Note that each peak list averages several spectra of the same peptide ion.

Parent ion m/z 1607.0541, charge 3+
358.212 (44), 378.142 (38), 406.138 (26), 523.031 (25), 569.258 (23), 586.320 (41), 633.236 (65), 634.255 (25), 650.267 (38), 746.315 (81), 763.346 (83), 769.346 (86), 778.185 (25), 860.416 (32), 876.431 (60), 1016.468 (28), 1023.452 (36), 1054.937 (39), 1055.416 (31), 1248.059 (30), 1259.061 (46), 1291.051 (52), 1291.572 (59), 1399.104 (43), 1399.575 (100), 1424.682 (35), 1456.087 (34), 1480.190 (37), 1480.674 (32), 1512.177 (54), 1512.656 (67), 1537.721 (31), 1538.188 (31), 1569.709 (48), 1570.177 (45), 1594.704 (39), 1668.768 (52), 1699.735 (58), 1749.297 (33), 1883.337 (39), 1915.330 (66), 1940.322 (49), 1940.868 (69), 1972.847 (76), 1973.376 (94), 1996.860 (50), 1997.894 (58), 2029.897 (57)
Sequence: SGM[+15.9949]NPFLLDSEDVFIDLLTDSGTGAVTQSM[+15.9949]QAAM[+15.9949]MRGDEAYSGSR
Reliability: speculative
Competing matches: SGM[+15.9949]NPFLLDSEDVFIDLLTDSGTGAVTQSM[+15.9949]QAAMM[+15.9949]RGDEAYSGSR [speculative]; SGM[+15.9949]NPFLLDSEDVFIDLLTDSGTGAVTQSMQAAM[+15.9949]M[+15.9949]RGDEAYSGSR [speculative]
Fragment annotation (first sequence):
  569.258 y(5)
  769.346 y(7)
  1054.937 y(19)++
  1291.051 y(25)++
  1399.104 y(27)++
  1512.177 y(29)++
  1569.709 y(30)++
  1699.735 y(32)++
  1749.297 y(33)++
  406.138 b(4)
  650.267 b(6)
  763.346 b(7)
  876.431 b(8)
  1259.061 y(25)-CH4SO++
  1480.190 y(29)-CH4SO++
  633.236 b(6)-NH3
  746.315 b(7)-NH3
  378.142 a(4)
  358.212 int. PFL
  586.320 int. PFLLD
  1291.572 y(25)++ M+1
  1480.674 y(29)-CH4SO++ M+1
  1512.656 y(29)++ M+1

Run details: The sample comes from Escherichia coli. The experiment used HCD for fragmentation.